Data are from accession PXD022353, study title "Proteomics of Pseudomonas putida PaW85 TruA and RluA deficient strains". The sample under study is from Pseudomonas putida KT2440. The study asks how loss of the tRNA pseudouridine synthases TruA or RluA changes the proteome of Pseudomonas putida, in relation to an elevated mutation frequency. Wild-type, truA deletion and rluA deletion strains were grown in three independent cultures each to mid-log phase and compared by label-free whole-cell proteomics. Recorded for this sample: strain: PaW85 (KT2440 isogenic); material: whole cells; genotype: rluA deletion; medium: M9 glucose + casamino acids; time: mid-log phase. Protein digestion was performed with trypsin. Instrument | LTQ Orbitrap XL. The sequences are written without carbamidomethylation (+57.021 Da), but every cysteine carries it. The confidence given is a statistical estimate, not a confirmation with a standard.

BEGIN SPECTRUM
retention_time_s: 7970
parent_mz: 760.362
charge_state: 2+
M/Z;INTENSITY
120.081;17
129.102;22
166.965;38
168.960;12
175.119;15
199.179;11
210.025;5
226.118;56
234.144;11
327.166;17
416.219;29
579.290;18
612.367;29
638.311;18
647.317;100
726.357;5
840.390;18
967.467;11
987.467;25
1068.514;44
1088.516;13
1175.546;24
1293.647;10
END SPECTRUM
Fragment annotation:
175.119: y1
579.290: y5
726.357: y6
987.467: y8
1088.516: y9
1175.546: y10
226.118: b3-H2O
327.166: b4-H2O
129.102: a2
120.081: immonium F
First choice: VGSTSTFNFYGPSR
Conf.: secure, 99%
Modified residues: none
Chemical formula: C68H98N18O22
Monoisotopic mass: 1518.7103 Da
Bonds covered: 6 of 13
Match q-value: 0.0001
Protein's organism: Pseudomonas putida
Precursor neutral mass: 1518.709 Da